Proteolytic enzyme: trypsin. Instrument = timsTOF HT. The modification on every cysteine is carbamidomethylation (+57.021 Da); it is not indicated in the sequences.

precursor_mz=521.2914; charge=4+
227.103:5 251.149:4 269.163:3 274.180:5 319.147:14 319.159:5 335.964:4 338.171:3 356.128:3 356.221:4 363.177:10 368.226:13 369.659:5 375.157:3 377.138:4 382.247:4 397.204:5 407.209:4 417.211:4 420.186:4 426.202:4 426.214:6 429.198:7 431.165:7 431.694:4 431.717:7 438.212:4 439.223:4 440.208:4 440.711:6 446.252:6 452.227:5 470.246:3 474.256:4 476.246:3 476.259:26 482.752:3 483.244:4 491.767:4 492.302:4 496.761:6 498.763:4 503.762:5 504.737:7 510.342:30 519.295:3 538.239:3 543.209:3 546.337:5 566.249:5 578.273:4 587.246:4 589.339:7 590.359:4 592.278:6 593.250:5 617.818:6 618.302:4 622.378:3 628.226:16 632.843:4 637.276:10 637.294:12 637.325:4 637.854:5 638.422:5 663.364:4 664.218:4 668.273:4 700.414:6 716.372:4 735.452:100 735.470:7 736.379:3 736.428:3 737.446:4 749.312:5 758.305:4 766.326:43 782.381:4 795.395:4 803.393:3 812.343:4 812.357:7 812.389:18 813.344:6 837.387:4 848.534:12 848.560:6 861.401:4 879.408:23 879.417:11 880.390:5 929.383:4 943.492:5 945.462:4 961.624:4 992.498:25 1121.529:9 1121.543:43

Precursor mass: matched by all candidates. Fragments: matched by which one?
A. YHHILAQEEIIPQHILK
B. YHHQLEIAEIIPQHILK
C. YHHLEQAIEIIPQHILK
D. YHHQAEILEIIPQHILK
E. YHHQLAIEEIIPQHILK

Candidate D. Matched fragment ions of the b and y series: 8 for A, 9 for B, 10 for C, 14 for D and 9 for E.

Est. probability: 85%
Other possibilities: YHHQAEIIEIIPQHILK - 15%
Annotation (first sequence): y4 at 510.34; y6 at 735.45; y6^2 at 368.23; y7 at 848.53; y8 at 961.62; b4 at 566.25; b5 at 637.28; b5^2 at 319.15; b6 at 766.33; b7 at 879.41; b7^2 at 440.21; b8 at 992.50; b9 at 1121.54; b10^2 at 617.82; b3-H2O at 420.19; b6-NH3 at 749.31; b6-NH3^2 at 375.16; b7-H2O at 861.40; b7-NH3^2 at 431.69; int. HI at 251.15; int. EIL at 356.22; int. PQH at 363.18; int. IPQH at 476.26